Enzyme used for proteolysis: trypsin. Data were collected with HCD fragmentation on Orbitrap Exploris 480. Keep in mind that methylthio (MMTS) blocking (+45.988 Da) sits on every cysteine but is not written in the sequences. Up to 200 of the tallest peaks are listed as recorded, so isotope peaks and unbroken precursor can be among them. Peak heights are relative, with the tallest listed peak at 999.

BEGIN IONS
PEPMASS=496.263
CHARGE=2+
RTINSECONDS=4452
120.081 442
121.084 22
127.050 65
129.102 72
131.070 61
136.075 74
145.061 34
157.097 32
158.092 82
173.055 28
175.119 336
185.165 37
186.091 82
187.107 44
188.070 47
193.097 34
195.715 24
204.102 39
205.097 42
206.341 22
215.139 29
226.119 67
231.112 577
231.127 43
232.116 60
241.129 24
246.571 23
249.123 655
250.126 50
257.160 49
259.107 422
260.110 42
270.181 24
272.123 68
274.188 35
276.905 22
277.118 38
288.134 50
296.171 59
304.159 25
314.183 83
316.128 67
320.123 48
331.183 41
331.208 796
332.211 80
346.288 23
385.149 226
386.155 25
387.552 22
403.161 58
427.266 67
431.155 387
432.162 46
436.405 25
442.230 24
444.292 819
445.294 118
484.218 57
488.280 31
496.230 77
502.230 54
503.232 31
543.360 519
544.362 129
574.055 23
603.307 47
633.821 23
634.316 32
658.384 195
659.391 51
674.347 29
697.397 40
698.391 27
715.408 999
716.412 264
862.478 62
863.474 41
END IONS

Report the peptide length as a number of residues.
It has 9 residues.

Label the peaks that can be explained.
imm F at 120.081, imm F+i at 121.084, internal-GV-CO at 129.102, internal-GD-CO at 145.061, internal-GV at 157.097, y_1-NH3 at 158.092, internal-GD at 173.055, y_1 at 175.119, internal-FG at 205.097, a_2 at 249.123, a_2+i at 250.126, y_2-NH3 at 257.160, b_2-H2O at 259.107, b_2-H2O+i at 260.110, internal-VIG at 270.181, internal-GDV at 272.123, y_2 at 274.188, b_2 at 277.118, y_3-NH3 at 314.183, b_3-H2O at 316.128, internal-FGD at 320.123, y_3 at 331.208, y_3+i at 332.211, y_4-NH3 at 427.266, b_4-H2O at 431.155, b_4-H2O+i at 432.162, y_4 at 444.292, y_4+i at 445.294, y_5 at 543.360, y_5+i at 544.362, y_6 at 658.384, y_6+i at 659.391, y_7-H2O at 697.397, y_7 at 715.408, y_7+i at 716.412, y_8 at 862.478, y_8+i at 863.474

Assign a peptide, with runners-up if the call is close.
#1 EFGDVIGVR [high, 99%]

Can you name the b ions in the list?
b2.

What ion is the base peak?
At m/z 715.408: y_7, corresponding to the last 7 residues (GDVIGVR), charge 1+.

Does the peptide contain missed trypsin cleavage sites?
There are none.